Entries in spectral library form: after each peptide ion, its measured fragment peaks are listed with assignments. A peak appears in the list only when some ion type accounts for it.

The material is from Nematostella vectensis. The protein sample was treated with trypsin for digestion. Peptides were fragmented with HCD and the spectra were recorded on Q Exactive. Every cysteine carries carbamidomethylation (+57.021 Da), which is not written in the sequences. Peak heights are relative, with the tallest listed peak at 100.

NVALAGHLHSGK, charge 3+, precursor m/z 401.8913
84.081 ... 51 [immonium K-NH3]
86.097 ... 61 [immonium L/I]
87.056 ... 12 [a_1]
110.072 ... 27 [immonium H]
129.066 ... 3 [internal AG]
129.102 ... 53 [y_1-H2O]
130.086 ... 8 [y_1-NH3]
147.113 ... 12 [y_1]
157.134 ... 56 [internal AL-CO]
171.112 ... 4 [internal VA]
185.129 ... 29 [internal AL]
186.124 ... 100 [a_2]
195.087 ... 3 [internal GH]
204.134 ... 9 [y_2]
214.118 ... 21 [b_2]
251.150 ... 3 [internal HL]
291.166 ... 16 [y_3]
339.685 ... 9 [y_6++]
368.198 ... 18 [y_7++]
394.712 ... 9 [y_8-H2O++]
403.717 ... 38 [y_8++]
428.224 ... 8 [y_4]
460.260 ... 18 [y_9++]
486.771 ... 3 [y_10-H2O++]
495.778 ... 36 [y_10++]
541.308 ... 9 [y_5]
678.369 ... 3 [y_6]
735.388 ... 15 [y_7]
788.418 ... 3 [y_8-H2O]
806.426 ... 24 [y_8]
Match confidence: very high, 99%

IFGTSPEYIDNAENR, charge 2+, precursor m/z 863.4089
120.081 ... 29 [immonium F]
136.075 ... 3 [immonium Y]
159.077 ... 3 [internal GT]
175.119 ... 9 [y_1]
185.092 ... 2 [internal SP]
199.107 ... 2 [internal PE-CO]
205.097 ... 7 [internal FG]
227.103 ... 9 [internal PE]
233.165 ... 42 [a_2]
261.160 ... 25 [b_2]
288.135 ... 10 [internal FGT-H2O]
289.162 ... 14 [y_2]
306.144 ... 6 [internal FGT]
314.135 ... 2 [internal SPE]
318.181 ... 12 [b_3]
390.166 ... 5 [internal PEY]
393.178 ... 4 [internal FGTS]
401.217 ... 5 [b_4-H2O]
418.207 ... 6 [y_3]
419.228 ... 2 [b_4]
488.249 ... 11 [b_5-H2O]
489.245 ... 6 [y_4]
602.271 ... 2 [y_10-NH3++]
603.284 ... 22 [y_5]
610.782 ... 31 [y_10++]
618.274 ... 2 [internal PEYID]
654.297 ... 6 [y_11++]
718.311 ... 30 [y_6]
806.865 ... 2 [y_14++]
831.392 ... 21 [y_7]
994.457 ... 23 [y_8]
1123.499 ... 9 [y_9]
1203.527 ... 6 [y_10-NH3]
1220.553 ... 100 [y_10]
1307.584 ... 29 [y_11]
1408.639 ... 5 [y_12]
1465.657 ... 26 [y_13]
Match confidence: very high, 99%

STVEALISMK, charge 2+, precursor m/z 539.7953
84.045 ... 7 [immonium E-H2O]
84.081 ... 18 [immonium K-NH3]
86.097 ... 100 [immonium L/I]
102.055 ... 6 [immonium E]
104.053 ... 6 [immonium M]
129.102 ... 40 [y_1-H2O]
130.086 ... 8 [y_1-NH3]
147.113 ... 24 [y_1]
157.134 ... 13 [internal AL-CO]
161.092 ... 47 [a_2]
171.076 ... 19 [b_2-H2O]
173.129 ... 19 [internal TV-CO]
183.113 ... 6 [internal TV-H2O]
185.128 ... 13 [internal AL]
189.087 ... 49 [b_2]
201.086 ... 4 [internal EA]
201.123 ... 34 [internal TV]
229.118 ... 25 [internal VE]
270.145 ... 33 [b_3-H2O]
278.153 ... 9 [y_2]
300.155 ... 17 [internal VEA]
314.172 ... 8 [internal EAL]
365.185 ... 38 [y_3]
385.246 ... 4 [internal ALIS]
413.238 ... 4 [internal VEAL]
478.270 ... 16 [y_4]
496.277 ... 3 [y_9++]
530.785 ... 9 [prec-H2O++]
591.354 ... 12 [y_5]
601.314 ... 4 [b_6]
662.391 ... 35 [y_6]
773.419 ... 6 [y_7-H2O]
791.432 ... 45 [y_7]
890.501 ... 24 [y_8]
Match confidence: very high, 99%

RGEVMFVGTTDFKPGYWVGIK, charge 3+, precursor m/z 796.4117
260.197 ... 9 [y_2]
276.171 ... 12 [internal FK]
317.218 ... 15 [y_3]
318.145 ... 6 [internal PGY]
343.170 ... 5 [b_3]
416.287 ... 7 [y_4]
442.241 ... 4 [b_4]
460.257 ... 8 [y_8++]
504.222 ... 8 [internal PGYW]
524.301 ... 7 [y_9++]
530.769 ... 5 [b_10-H2O++]
573.283 ... 15 [b_5]
597.838 ... 5 [y_10++]
602.365 ... 4 [y_5]
603.290 ... 11 [internal PGYWV]
660.316 ... 7 [internal PGYWVG]
692.351 ... 6 [a_6]
720.351 ... 27 [b_6]
790.403 ... 8 [prec-H2O+++]
791.425 ... 12 [a_7]
819.416 ... 28 [b_7]
822.453 ... 7 [y_7]
919.502 ... 100 [y_8]
977.484 ... 9 [b_9]
1047.598 ... 9 [y_9]
1078.546 ... 6 [b_10]
1193.560 ... 52 [b_11]
1309.688 ... 6 [y_11]
1340.632 ... 25 [b_12]
Match confidence: very high, 99%

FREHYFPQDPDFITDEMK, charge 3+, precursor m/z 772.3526
185.092 ... 4 [internal DP-CO]
198.124 ... 7 [internal PQ-CO]
213.087 ... 11 [internal DP]
226.119 ... 25 [internal PQ]
244.092 ... 7 [internal QD]
278.154 ... 13 [y_2]
287.149 ... 5 [b_2-NH3]
328.115 ... 5 [internal DPD]
341.146 ... 65 [internal PQD]
360.153 ... 10 [internal PDF]
367.175 ... 23 [b_5++]
389.187 ... 5 [y_3-H2O]
407.194 ... 6 [y_3]
440.709 ... 26 [b_6++]
473.241 ... 4 [internal PDFI]
488.214 ... 8 [internal FPQD]
489.231 ... 9 [b_7++]
522.225 ... 10 [y_4]
542.281 ... 6 [a_4]
548.253 ... 12 [y_9++]
553.258 ... 7 [b_8++]
570.278 ... 37 [b_4]
610.778 ... 23 [b_9++]
623.270 ... 24 [y_5]
689.316 ... 6 [internal PDFITD]
705.348 ... 12 [a_5]
709.810 ... 8 [y_12-NH3++]
716.816 ... 5 [b_11++]
718.325 ... 27 [y_12++]
733.341 ... 38 [b_5]
736.354 ... 14 [y_6]
852.414 ... 41 [a_6]
880.408 ... 100 [b_6]
883.423 ... 24 [y_7]
998.448 ... 10 [y_8]
1095.501 ... 66 [y_9]
1210.528 ... 24 [y_10]
1220.547 ... 23 [b_9]
1321.556 ... 7 [y_11-NH3]
1435.637 ... 11 [y_12]
Match confidence: very high, 99%